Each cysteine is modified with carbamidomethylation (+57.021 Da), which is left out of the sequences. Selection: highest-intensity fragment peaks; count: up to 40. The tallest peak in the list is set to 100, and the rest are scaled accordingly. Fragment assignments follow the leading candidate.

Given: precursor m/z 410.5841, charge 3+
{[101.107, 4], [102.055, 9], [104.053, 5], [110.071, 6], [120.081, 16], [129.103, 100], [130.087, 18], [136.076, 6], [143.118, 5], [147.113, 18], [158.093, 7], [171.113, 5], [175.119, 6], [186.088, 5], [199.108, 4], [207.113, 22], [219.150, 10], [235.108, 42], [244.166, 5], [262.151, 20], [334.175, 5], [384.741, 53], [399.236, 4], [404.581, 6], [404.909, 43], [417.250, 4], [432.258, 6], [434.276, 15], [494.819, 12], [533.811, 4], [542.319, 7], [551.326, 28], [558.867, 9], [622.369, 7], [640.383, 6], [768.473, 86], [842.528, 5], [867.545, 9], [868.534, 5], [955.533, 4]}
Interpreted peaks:
y1 +K: 147.113
y7: 768.473
y7++: 384.741
y8 +V: 867.545
y8++: 434.276
y10++ +SF: 551.326
b10++: 542.319
y1-H2O: 129.103
y1-NH3: 130.087
b2-NH3: 199.108
b6-H2O: 640.383
b7-NH3++: 399.236
b10-NH3++: 533.811
a1: 101.107
precursor-H2O+++: 404.581
precursor-NH3+++: 404.909
internal SF-CO: 207.113
internal SF: 235.108
internal SFV: 334.175
internal PVRPAT: 622.369
imm. F: 120.081
What it could be: {"KSFVPVRPATK": "90%"}
Mods: none
Chemical formula: C57H96N16O14
Mass error: +1.0 ppm
Explained intensity: 79%
Backbone bonds with an ion: 4 of 10
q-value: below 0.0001
Observed mass: 1228.730 Da
Residues whose order the peaks leave open: S2-F3, P5-T10

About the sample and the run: Sample conditions: material: tempeh; extract: SDS lysate, S-Trap tryptic peptides. The enzyme used for digestion was trypsin. The spectra come from Orbitrap Exploris 480, and fragmentation was by HCD.